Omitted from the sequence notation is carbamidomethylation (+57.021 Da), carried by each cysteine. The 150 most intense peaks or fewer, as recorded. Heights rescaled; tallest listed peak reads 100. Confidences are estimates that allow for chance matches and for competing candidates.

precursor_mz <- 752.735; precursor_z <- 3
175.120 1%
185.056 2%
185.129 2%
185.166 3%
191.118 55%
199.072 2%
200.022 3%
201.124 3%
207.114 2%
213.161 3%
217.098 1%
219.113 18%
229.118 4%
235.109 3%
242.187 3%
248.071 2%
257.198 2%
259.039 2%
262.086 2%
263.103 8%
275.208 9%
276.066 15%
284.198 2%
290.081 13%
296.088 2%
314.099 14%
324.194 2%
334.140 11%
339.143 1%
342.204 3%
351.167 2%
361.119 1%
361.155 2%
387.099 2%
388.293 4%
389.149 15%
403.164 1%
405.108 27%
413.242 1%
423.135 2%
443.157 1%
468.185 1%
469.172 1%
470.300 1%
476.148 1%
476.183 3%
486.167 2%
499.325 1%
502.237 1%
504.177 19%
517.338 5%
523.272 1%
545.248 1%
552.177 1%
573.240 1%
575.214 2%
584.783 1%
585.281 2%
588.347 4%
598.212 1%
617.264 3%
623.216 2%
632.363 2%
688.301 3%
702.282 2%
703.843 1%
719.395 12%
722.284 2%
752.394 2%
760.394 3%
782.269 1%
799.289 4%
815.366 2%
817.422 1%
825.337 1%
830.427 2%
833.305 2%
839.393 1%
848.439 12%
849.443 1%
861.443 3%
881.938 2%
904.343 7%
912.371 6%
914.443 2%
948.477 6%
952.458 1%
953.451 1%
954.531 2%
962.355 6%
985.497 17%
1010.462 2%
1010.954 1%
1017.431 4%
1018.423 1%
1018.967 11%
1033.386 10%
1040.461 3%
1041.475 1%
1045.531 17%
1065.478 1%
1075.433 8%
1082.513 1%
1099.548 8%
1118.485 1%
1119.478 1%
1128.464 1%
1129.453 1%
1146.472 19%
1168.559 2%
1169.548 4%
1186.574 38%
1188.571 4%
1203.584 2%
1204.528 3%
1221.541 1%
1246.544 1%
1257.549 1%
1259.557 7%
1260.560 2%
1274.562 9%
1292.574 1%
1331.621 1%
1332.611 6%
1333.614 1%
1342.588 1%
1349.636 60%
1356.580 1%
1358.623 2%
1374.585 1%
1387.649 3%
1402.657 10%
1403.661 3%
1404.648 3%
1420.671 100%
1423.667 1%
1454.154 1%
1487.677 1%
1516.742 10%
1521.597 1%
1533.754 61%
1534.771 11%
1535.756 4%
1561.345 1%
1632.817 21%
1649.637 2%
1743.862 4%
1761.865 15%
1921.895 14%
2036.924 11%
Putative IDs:
1. KVEILQNEVSAPSTGDAQTLR (prob. 0.90)
PTMs: none
Molecular formula: C95H162N28O35
Calculated mass: 2255.1757 Da
Share of listed intensity explained: 9%
Bonds covered: 9 of 20
Precursor neutral mass: 2255.183 Da
Order not fixed by the main ion series: K1-I4, L5-N7, V9-A11, G15-D16, A17-L20
Identified fragments:
mz,ion
175.120,y1
588.347,y5
760.394,y7
861.443,y8
948.477,y9
1045.531,y10
523.272,y10 2+
470.300,b4
413.242,b7 2+
954.531,b8
1099.548,y11-NH3
1186.574,y12-NH3

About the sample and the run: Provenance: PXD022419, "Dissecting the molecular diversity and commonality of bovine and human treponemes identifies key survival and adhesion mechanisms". Experimental condition: organism: Treponema phagedenis; material: cell pellet. The digesting enzyme was trypsin. Measured on Q Exactive.